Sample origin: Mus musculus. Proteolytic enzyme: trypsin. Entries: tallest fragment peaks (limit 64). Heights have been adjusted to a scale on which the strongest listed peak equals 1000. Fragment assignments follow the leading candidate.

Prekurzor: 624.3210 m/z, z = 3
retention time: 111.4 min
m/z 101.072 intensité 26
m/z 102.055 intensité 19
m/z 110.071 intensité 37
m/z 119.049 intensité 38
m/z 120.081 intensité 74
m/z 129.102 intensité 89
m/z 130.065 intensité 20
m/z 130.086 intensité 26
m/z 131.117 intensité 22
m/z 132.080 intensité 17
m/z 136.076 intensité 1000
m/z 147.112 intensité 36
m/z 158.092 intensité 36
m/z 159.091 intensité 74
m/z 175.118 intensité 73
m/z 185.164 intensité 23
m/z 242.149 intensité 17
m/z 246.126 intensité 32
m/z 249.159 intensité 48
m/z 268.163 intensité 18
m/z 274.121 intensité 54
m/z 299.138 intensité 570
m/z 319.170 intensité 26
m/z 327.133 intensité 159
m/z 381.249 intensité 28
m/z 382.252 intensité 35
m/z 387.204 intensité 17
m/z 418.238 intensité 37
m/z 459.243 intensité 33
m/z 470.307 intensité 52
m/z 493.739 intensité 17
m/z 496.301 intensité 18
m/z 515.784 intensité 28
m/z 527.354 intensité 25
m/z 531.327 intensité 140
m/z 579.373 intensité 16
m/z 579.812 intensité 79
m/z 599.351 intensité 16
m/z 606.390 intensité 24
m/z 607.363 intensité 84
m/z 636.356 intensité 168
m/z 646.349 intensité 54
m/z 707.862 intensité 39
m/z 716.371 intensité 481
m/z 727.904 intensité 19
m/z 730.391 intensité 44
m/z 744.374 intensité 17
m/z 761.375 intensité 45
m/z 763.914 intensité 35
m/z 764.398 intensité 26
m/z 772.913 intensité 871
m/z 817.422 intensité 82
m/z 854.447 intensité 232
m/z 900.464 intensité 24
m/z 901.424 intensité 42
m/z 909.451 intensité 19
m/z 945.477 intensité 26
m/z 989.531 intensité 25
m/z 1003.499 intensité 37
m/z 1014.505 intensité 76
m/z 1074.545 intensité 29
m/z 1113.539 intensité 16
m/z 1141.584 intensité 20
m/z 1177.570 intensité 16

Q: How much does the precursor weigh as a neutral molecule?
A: 1869.941 Da, the result of (m/z minus 1.00728) times 3.

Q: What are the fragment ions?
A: 101.072 (Imm-Q) | 136.076 (Imm-Y) | 158.092 (y1-NH3) | 175.118 (y1) | 242.149 (internal-LQ) | 246.126 (internal-LC[Carbamidomethyl]-CO) | 274.121 (internal-LC[Carbamidomethyl]) | 299.138 (a2) | 319.170 (y3) | 327.133 (b2) | 387.204 (internal-LC[Carbamidomethyl]L) | 418.238 (y4) | 459.243 (y8 2+) | 515.784 (y9 2+) | 531.327 (y5) | 579.812 (y10 2+) | 636.356 (y11 2+) | 646.349 (y6) | 707.862 (y12-NH3 2+) | 716.371 (y12 2+) | 761.375 (y7) | 763.914 (y13-H2O 2+) | 764.398 (y13-NH3 2+) | 772.913 (y13 2+) | 854.447 (y14 2+) | 1141.584 (y10-NH3)

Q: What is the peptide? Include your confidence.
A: YYLC[Carbamidomethyl]LQLRDDIVSGR (high, 99%)

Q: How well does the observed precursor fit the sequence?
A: Referenced to the computed m/z of 624.3208, the error is +0.2 ppm.